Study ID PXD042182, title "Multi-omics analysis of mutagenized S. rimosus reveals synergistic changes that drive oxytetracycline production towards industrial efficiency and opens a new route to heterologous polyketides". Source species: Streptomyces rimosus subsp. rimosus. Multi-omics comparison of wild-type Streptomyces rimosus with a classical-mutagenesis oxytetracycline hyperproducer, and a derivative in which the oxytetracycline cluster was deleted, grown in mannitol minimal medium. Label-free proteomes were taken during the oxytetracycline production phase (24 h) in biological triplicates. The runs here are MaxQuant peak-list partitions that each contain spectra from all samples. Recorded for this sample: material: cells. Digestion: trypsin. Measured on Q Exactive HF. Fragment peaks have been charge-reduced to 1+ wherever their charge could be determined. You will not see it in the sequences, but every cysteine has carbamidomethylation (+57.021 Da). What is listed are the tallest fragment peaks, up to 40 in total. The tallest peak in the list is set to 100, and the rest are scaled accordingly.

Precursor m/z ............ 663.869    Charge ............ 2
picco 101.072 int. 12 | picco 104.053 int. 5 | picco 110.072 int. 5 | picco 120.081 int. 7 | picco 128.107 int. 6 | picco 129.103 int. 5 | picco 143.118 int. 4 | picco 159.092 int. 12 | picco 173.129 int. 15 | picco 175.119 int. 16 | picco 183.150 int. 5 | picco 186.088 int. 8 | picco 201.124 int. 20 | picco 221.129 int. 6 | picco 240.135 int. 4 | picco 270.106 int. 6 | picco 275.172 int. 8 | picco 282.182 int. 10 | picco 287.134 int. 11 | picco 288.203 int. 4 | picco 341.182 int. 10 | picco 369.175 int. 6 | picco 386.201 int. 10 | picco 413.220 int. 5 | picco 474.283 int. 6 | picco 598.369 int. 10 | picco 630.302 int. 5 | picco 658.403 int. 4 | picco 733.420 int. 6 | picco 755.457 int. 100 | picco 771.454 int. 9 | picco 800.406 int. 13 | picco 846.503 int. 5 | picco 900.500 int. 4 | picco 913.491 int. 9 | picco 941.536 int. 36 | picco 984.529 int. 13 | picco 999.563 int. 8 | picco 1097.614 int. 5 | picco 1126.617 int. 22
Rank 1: VTGQWPALWLR (prob. 99%)
Modified residues: none
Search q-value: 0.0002
Precursor neutral mass: 1325.723 Da
Fragment ions: y1 175.12 | y2 288.20 | y3 474.28 | y5 658.40 | y6 755.46 | y7 941.54 | y9 1126.62 | b2 201.12 | b4 386.20 | b3-H2O 240.14 | b4-NH3 369.18 | a2 173.13 | int GQ 186.09 | int PAL 282.18 | int TGQ 287.13 | imm. Q 101.07 | imm. W 159.09